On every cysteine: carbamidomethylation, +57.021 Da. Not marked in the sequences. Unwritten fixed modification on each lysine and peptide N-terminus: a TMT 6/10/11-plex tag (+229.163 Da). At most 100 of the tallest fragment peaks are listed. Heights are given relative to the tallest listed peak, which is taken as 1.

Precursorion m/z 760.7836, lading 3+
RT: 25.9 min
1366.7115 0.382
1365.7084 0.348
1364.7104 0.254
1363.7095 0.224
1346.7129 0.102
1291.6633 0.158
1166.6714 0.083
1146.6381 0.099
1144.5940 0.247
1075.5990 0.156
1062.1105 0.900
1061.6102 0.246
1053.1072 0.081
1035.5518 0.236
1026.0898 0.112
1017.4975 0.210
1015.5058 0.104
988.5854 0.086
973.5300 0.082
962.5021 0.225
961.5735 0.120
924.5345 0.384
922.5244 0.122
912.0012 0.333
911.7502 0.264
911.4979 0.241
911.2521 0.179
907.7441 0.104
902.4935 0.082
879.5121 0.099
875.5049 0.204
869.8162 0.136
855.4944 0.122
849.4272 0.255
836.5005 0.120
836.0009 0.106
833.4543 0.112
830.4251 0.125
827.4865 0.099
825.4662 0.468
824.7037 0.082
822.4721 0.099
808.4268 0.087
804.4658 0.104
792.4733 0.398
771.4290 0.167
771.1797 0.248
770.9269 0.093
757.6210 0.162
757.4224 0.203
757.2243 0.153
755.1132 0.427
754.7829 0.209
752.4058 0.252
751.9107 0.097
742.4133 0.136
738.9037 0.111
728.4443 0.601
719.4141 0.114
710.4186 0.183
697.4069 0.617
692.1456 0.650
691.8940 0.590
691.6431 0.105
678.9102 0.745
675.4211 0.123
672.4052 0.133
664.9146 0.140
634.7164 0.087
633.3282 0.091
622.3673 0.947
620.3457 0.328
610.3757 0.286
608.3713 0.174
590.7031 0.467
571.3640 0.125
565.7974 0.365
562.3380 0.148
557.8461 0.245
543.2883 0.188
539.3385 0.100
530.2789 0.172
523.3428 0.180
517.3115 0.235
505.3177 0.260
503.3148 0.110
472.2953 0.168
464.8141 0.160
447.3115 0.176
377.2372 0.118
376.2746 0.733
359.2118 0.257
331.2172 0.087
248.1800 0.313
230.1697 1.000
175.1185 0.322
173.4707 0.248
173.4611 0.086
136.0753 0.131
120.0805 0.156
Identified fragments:
mz,ion
120.0805,immonium F
230.1697,tag ion
331.2172,a1
359.2118,b1
376.2746,y1
464.8141,b4^2+
472.2953,b2
523.3428,y2
557.8461,b6^2+
571.3640,b3
610.3757,y3
622.3673,b7^2+
678.9102,b8^2+
697.4069,y4
728.4443,b9^2+
754.7829,precursor-H2O^3+
755.1132,precursor-NH3^3+
792.4733,b10^2+
825.4662,y5
855.4944,y11^2+
879.5121,b12^2+
924.5345,y6
961.5735,y13^2+
Peptide: ELVKGEEIVQSSFK
Posterior probability: 99%
Lower-ranked matches: nothing close
Modified residues: only the fixed ones
Error: -2.4 ppm
Backbone bonds with an ion: 12 of 13
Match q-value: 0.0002
Protein's organism: Chaetomium thermophilum
Order not shown by the fragments: G5-E6
Probably mixed in: FGNATELLAAER/2 at m/z 760.92, with y1 175.1185, y6 672.4052, b6 849.4272, y8 902.4935, y9 973.5300, b8 1075.5990, y11 1144.5940, b9 1146.6381, b11 1346.7129

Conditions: The biological material was derived from Thermochaetoides thermophila. Sample conditions: strain: CGMCC 3.17990; material: mycelium; medium: CCM medium; time: 3 days growth; temperature: 30, 50 and 55 °C mixed in one TMT set; fraction: 3. Digestion: trypsin. MS2 spectra: HCD, acquired on Q Exactive Plus.